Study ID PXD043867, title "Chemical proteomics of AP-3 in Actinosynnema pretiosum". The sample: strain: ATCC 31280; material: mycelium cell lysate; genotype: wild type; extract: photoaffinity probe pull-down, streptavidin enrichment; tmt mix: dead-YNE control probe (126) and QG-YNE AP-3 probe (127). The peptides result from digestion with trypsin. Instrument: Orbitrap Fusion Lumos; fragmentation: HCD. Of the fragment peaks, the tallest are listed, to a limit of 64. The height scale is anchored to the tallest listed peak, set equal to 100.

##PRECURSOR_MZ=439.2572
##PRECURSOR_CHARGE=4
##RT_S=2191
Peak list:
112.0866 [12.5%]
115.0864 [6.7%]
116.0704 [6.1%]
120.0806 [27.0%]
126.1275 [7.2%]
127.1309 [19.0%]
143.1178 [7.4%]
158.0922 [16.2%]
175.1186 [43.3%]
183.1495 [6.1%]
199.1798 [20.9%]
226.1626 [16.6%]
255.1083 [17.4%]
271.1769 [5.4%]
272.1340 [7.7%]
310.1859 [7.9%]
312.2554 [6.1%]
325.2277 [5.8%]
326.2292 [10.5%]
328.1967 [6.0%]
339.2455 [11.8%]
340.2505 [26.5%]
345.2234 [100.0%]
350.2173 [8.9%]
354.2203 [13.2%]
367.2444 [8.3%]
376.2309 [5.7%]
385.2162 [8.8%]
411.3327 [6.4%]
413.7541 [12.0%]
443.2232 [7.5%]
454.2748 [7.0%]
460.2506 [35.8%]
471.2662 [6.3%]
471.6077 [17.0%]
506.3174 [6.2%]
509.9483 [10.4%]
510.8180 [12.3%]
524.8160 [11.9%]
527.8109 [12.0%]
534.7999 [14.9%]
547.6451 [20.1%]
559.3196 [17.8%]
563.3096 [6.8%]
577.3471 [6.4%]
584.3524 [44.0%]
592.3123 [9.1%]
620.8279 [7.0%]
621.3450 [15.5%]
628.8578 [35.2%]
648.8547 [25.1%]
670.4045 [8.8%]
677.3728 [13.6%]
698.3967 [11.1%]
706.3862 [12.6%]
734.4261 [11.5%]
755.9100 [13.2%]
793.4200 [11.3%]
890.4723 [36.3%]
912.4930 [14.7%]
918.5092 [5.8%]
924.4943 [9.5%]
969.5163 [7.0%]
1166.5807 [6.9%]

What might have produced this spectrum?
LIDRPLRPSFVDGLR [high]

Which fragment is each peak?
175.1186  y1
345.2234  y3
460.2506  y4
559.3196  y5
706.3862  y6
793.4200  y7
890.4723  y8
628.8578  y11^2
471.6077  y12^3
509.9483  y13^3
547.6451  y14^3
524.8160  b9^2
158.0922  y1-NH3
271.1769  y2-NH3
328.1967  y3-NH3
443.2232  y4-NH3
698.3967  y12-NH3^2
755.9100  y13-NH3^2
577.3471  b5-H2O
199.1798  a2
272.1340  internal-DR
367.2444  internal-RPL
385.2162  internal-IDR
454.2748  internal-LRPS
112.0866  imm. R-NH3
120.0806  imm. F

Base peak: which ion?
It is y3 at m/z 345.2234: the last 3 residues (GLR), charge 1+.

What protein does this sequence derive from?
Polyribonucleotide nucleotidyltransferase (pnp, A0AA45R2Y9), residues 102 to 116.

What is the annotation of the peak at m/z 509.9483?
The signal at m/z 509.9483 corresponds to y13^3, namely the last 13 residues (DRPLRPSFVDGLR), charge 3+.